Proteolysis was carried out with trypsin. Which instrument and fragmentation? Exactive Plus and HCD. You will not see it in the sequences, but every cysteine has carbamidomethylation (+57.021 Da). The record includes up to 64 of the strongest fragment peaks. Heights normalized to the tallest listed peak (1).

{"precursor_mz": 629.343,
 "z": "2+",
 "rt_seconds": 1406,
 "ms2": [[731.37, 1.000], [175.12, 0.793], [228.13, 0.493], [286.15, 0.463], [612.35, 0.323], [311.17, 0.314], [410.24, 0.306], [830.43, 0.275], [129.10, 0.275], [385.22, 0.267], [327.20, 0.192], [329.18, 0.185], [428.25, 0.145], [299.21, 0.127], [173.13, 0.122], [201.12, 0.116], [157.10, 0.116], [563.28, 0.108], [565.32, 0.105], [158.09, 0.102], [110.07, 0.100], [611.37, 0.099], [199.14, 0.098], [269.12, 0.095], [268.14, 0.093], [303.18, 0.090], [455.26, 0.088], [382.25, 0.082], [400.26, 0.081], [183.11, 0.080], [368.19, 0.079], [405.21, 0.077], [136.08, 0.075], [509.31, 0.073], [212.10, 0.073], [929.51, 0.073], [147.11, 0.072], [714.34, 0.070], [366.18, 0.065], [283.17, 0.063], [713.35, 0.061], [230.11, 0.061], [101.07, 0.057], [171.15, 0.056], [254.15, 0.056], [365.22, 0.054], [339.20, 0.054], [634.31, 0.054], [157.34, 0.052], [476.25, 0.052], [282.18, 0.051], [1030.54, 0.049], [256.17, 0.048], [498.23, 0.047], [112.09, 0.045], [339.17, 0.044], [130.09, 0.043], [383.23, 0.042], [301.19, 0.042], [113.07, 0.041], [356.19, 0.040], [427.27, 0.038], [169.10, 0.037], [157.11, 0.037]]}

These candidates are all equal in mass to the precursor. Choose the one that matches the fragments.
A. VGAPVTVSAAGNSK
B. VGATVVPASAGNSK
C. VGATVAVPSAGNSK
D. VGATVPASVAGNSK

Which one? B, VGATVVPASAGNSK.

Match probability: 0.99
Fragment ions: 147.11 = y1, 405.21 = y4, 476.25 = y5, 563.28 = y6, 634.31 = y7, 731.37 = y8, 366.18 = y8++, 830.43 = y9, 929.51 = y10, 157.10 = b2, 228.13 = b3, 329.18 = b4, 428.25 = b5, 130.09 = y1-NH3, 714.34 = y8-NH3, 311.17 = b4-H2O, 410.24 = b5-H2O, 509.31 = b6-H2O, 129.10 = a2, 301.19 = a4, 400.26 = a5, 169.10 = internal-PA, 171.15 = internal-VV-CO, 173.13 = internal-TV-CO, 183.11 = internal-TV-H2O, 199.14 = internal-VV, 201.12 = internal-TV, 212.10 = internal-GAT-H2O, 230.11 = internal-GAT, 498.23 = internal-PASAGN